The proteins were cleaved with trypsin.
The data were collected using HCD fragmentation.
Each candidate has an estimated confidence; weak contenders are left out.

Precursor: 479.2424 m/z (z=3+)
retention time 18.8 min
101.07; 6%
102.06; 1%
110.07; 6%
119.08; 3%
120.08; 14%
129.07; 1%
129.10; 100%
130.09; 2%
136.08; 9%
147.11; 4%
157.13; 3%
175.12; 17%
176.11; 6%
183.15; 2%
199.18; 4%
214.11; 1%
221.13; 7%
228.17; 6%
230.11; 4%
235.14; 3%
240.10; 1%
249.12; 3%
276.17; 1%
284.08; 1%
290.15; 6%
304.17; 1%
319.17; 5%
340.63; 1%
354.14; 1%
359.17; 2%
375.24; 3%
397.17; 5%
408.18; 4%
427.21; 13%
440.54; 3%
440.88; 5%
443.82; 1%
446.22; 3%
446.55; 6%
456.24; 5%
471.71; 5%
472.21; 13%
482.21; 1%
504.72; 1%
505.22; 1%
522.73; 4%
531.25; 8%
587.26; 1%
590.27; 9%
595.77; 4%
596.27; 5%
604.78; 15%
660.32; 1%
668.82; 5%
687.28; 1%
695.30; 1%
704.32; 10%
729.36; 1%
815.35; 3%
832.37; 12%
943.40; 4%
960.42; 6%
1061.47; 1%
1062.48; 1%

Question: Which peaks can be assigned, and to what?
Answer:
175.12 → y1 +R
290.15 → y2 +D
427.21 → y3 +H
214.11 → y3^2+
590.27 → y4 +Y
704.32 → y5 +N
832.37 → y6 +Q
960.42 → y7 +Q
1061.47 → y8 +T
531.25 → y8^2+
604.78 → y9^2+ +F
668.82 → y10^2+ +K
446.22 → y10^3+
228.17 → b2 +VK
375.24 → b3 +F
687.28 → y5-NH3
815.35 → y6-NH3
408.18 → y6-NH3^2+
943.40 → y7-NH3
471.71 → y7-H2O^2+
472.21 → y7-NH3^2+
522.73 → y8-NH3^2+
595.77 → y9-H2O^2+
596.27 → y9-NH3^2+
660.32 → y10-NH3^2+
221.13 → int(FT-CO)
230.11 → int(TQ)
249.12 → int(FT)
276.17 → int(KF)
101.07 → imm. Q
110.07 → imm. H
120.08 → imm. F
136.08 → imm. Y

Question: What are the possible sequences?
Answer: VKFTQQNYHDR - 99%